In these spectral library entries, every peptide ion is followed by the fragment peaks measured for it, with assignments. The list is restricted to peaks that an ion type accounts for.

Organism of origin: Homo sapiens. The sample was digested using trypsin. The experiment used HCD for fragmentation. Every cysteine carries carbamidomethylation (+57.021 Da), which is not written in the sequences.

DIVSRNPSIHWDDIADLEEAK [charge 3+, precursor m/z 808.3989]
- 102.055;1283 imm. E
- 110.071;9438 imm. H
- 129.102;3577 y1-18
- 130.086;1755 y1-17
- 147.113;2861 y1
- 159.091;1737 imm. W
- 185.128;967 internal IA
- 200.139;740 y2-18
- 201.123;3745 a2
- 212.102;539 internal NP
- 215.139;814 internal LE-28
- 218.150;3240 y2
- 229.118;2185 b2
- 243.133;819 internal LE
- 324.144;583 internal HW
- 328.185;597 b3
- 329.181;1486 y3-18
- 347.192;1361 y3
- 476.234;1176 y4
- 554.200;825 internal HWDD
- 560.298;3235 b10^2+
- 571.318;884 b5
- 589.318;2527 y5
- 653.336;1039 b11^2+
- 685.362;1632 b6
- 704.346;961 y6
- 710.852;1835 b12^2+
- 721.332;2351 y12^2+
- 768.364;3914 b13^2+
- 775.381;2074 y7
- 802.395;889 prec-18^3+
- 824.905;1537 b14^2+
- 851.439;839 b8-18
- 860.426;1353 b15^2+
- 869.447;2133 b8
- 888.465;1154 y8
- 909.430;601 b16-17^2+
- 917.937;4788 b16^2+
- 954.535;4858 a9
- 974.483;797 b17^2+
- 982.530;10000 b9
- 1003.490;1473 y9
- 1039.000;1337 b18^2+
- 1098.042;598 y19^2+
- 1103.523;1244 b19^2+
- 1118.519;3264 y10
- 1119.585;1796 b10
- 1304.598;3704 y11
- 1441.651;621 y12
Certainty: confident, 99%

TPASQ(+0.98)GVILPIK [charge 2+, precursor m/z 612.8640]
- 129.102;1009 y1-18
- 130.086;1189 y1-17
- 141.102;1472 internal PA-28
- 147.113;2400 y1
- 169.097;1353 internal PA
- 171.113;2771 a2
- 181.097;339 b2-18
- 183.149;1929 internal LP-28
- 199.108;2844 b2
- 211.144;1312 internal LP
- 217.082;322 internal SQ(+0.98)
- 238.118;486 internal PAS-18
- 252.134;1355 b3-18
- 256.129;819 internal PAS
- 260.197;572 y2
- 270.144;2422 b3
- 270.181;719 internal GVI
- 274.103;268 internal SQ(+0.98)G
- 286.139;303 internal Q(+0.98)GV
- 339.167;804 b4-18
- 339.239;499 y3-18
- 357.176;561 b4
- 357.249;10000 y3
- 373.171;354 internal SQ(+0.98)GV
- 385.172;554 internal PASQ(+0.98)
- 399.226;171 internal Q(+0.98)GVI
- 452.323;325 y4-18
- 470.334;2517 y4
- 541.263;674 internal PASQ(+0.98)GV
- 553.336;673 y11-18^2+
- 562.341;1678 y11^2+
- 583.417;1294 y5
- 624.299;510 b7-18
- 642.307;856 b7
- 682.484;590 y6
- 737.383;506 b8-18
- 739.508;3499 y7
- 755.394;913 b8
- 937.566;290 y9-18
- 955.583;4238 y9
- 1008.602;311 y10-18
- 1026.620;3704 y10
- 1123.670;275 y11
Certainty: confident, 99%

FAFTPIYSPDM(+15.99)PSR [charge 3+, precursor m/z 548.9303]
- 120.081;10000 imm. F
- 136.076;9756 imm. Y
- 191.118;6040 a2
- 219.113;4951 b2
- 249.123;1064 internal FT
- 359.205;2686 y3
- 506.240;2257 y4
- 621.273;1875 y5
- 654.320;2072 y6-64
- 677.368;2330 b6
- 718.322;8423 y6
- 741.354;1451 y7-64
- 805.364;3276 y7
- 968.421;2249 y8
Certainty: confident, 99%